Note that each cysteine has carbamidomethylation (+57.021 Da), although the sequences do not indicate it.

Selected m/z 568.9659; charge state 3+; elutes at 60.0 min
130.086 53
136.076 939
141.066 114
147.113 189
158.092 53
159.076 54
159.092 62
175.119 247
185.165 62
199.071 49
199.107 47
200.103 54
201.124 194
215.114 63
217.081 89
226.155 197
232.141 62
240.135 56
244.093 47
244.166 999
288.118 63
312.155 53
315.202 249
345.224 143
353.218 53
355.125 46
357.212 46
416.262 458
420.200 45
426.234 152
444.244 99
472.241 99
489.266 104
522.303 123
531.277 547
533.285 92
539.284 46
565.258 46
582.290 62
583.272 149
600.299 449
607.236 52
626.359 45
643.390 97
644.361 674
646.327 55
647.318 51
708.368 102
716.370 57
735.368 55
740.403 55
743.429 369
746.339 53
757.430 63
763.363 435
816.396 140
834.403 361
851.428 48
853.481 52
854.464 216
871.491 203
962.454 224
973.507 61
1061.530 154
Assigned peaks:
147.113  y1
244.166  y2
315.202  y3
444.244  y4
531.277  y5
644.361  y6
743.429  y7
871.491  y8
357.212  b3
472.241  b4
600.299  b5
763.363  b6
834.403  b7
962.454  b8
1061.530  b9
130.086  y1-NH3
226.155  y2-H2O
426.234  y4-H2O
853.481  y8-H2O
854.464  y8-NH3
582.290  b5-H2O
583.272  b5-NH3
746.339  b6-NH3
816.396  b7-H2O
735.368  a6
199.071  internal SE-H2O
200.103  internal AQ
201.124  internal LS
217.081  internal SE
244.093  internal DQ
288.118  internal SEA
136.076  immonium Y
Potential peptides:
#1 KVEDQYAQVLSEAPK (prob. 99%)
Precursor mass error: +1.7 ppm
Matched intensity: 74%
Backbone bonds with an ion: 12 of 14
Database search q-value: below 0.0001
From protein: Protein vip1 (KK1_039234, A0A151RAQ5)
Precursor neutral mass: 1703.876 Da

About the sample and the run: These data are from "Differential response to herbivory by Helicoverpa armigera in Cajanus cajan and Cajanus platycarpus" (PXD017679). Sample origin: Cajanus cajan. The sample: material: leaf. The proteins underwent trypsin digestion. Data were collected on Q Exactive HF.